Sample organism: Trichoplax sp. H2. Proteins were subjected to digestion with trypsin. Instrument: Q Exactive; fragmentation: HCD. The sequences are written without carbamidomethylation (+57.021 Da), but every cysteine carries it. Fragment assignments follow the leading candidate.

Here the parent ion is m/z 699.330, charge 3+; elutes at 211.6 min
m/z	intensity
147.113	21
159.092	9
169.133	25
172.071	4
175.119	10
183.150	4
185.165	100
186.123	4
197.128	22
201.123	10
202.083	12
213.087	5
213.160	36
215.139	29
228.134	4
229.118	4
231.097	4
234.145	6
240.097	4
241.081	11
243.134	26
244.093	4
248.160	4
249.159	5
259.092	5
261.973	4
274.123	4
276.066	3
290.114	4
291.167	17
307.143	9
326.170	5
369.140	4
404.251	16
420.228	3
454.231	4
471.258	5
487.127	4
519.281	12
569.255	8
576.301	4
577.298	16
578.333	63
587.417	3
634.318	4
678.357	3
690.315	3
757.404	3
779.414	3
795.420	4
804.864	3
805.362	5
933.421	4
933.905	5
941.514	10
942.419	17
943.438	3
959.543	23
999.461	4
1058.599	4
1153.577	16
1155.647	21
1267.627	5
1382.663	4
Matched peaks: y1 147.113, y2 234.145, y3 291.167, y4 404.251, y5 519.281, y8 941.514, y8^2+ 471.258, y10 1153.577, y10^2+ 577.298, y11 1267.627, y11^2+ 634.318, y12 1382.663, y16^2+ 942.419, b2 213.160, y14-NH3^2+ 804.864, y16-H2O^2+ 933.421, y16-NH3^2+ 933.905, a2 185.165, int DL-CO 201.123, int PD 213.087, int IE-CO 215.139, int DL 229.118, int EE-CO 231.097, int EE-H2O 241.081, int IE 243.134, int QD 244.093, int EE 259.092, y14-NH3^2+ M+1 805.362
Assignment: VIEEQDDNPDFFKDLGSK
Est. probability: 99%
Runners-up: none in contention
Monoisotopic mass: 2094.9746 Da; Cleavages seen: 10 of 17; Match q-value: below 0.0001; Neutral mass: 2094.968 Da